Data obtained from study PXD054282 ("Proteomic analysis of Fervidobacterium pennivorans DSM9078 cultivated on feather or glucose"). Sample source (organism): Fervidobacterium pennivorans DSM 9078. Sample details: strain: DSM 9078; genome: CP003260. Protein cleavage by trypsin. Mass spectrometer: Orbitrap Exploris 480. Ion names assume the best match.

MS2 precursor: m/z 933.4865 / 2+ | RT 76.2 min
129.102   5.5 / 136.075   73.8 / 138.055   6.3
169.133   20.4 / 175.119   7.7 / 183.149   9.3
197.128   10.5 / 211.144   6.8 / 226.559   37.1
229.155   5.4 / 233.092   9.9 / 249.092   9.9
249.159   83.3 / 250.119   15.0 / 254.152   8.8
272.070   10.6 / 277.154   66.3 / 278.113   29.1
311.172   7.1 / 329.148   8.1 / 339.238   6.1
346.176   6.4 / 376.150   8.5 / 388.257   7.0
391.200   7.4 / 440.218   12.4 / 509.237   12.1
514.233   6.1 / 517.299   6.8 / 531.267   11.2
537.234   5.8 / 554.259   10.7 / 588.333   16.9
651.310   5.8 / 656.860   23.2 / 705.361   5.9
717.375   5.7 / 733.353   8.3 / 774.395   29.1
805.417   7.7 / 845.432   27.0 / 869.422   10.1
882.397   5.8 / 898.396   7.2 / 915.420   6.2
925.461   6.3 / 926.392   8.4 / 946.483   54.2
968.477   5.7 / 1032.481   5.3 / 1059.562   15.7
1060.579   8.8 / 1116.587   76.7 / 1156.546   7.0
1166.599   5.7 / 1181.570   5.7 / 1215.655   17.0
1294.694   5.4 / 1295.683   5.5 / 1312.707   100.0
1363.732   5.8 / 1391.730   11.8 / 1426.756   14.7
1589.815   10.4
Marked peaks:
  388.257 y_3
  517.299 y_4
  588.333 y_5
  717.375 y_6
  774.395 y_7
  845.432 y_8
  946.483 y_9
  1059.562 y_10
  1116.587 y_11
  1215.655 y_12
  1312.707 y_13
  656.860 y_13 2+
  1426.756 y_14
  1589.815 y_15
  277.154 b_2
  440.218 b_3
  554.259 b_4
  651.310 b_5
  129.102 y_1-H2O
  1294.694 y_13-H2O
  1295.683 y_13-NH3
  705.361 y_14-NH3 2+
  537.234 b_4-NH3
  733.353 b_6-NH3
  249.159 a_2
  169.133 internal PV-CO
  197.128 internal PV
  250.119 internal YN-CO
  254.152 internal PVG
  278.113 internal YN
  311.172 internal NPV
  391.200 internal IYN
  136.075 immonium Y
Possible sequences:
  YIYNPVGLTAGEAEQLK	99%
Modified residues: none; Precursor mass error: +0.7 ppm; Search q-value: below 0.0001; Protein: ABC-type dipeptide transport system, periplasmic component (Ferpe_1462, H9UDD8); Species: Fervidobacterium pennivorans; Measured neutral mass: 1864.958 Da; Cleavage: one end was not made by the enzyme; Residues the ladder does not order: Y1-I2, Q15-K17